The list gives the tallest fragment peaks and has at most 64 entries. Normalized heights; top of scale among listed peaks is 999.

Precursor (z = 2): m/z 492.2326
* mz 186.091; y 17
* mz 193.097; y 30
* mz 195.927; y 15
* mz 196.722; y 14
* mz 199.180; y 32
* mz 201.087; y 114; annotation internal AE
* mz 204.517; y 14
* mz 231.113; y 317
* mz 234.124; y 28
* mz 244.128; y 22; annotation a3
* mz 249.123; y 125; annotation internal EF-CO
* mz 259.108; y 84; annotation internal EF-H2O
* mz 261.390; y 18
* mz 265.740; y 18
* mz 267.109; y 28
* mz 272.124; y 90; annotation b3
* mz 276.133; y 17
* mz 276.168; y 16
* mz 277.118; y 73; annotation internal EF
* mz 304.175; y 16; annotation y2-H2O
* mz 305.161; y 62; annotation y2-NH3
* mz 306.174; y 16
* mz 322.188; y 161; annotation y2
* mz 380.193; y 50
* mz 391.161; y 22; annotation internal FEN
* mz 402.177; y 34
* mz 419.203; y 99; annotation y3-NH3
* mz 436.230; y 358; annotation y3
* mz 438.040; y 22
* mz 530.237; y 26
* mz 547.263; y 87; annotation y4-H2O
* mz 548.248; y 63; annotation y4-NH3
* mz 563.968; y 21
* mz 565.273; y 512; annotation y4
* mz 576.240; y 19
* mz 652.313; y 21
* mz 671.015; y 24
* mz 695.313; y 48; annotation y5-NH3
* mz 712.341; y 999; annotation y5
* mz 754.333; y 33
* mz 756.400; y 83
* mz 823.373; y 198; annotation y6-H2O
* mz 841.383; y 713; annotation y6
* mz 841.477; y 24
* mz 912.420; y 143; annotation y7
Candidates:
- AAEFENFR | 99%
Modified residues: none; Elemental formula: C44H62N12O14; Calculated mass: 982.4508 Da; Mass error: -0.2 ppm; Intensity explained: 81%; Backbone bonds with an ion: 6 of 7; Observed mass: 982.451 Da; Order not fixed by the main ion series: F7-R8

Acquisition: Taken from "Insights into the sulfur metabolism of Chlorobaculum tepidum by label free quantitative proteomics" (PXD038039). Sample organism: Chlorobaculum tepidum TLS. Sample conditions: material: whole cell lysate; time: 40 hours post incubation. enzyme=trypsin. These are HCD spectra.